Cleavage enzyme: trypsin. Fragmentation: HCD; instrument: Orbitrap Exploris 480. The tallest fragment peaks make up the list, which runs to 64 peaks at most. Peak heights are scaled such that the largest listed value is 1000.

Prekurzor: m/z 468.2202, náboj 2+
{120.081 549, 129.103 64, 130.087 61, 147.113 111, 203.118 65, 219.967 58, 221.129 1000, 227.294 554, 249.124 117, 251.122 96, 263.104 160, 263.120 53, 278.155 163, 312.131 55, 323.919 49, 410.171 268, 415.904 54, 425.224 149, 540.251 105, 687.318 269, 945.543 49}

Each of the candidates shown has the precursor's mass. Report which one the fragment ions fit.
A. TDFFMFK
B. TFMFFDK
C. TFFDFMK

Answer: C, TFFDFMK.

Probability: 99%
Interpreted peaks: 120.081 (immonium F), 129.103 (y1-H2O+), 130.087 (y1-NH3+), 147.113 (y1+), 221.129 (a2+), 249.124 (b2+), 263.104 (int(FD)), 278.155 (y2+), 410.171 (int(FFD)), 425.224 (y3+), 540.251 (y4+), 687.318 (y5+)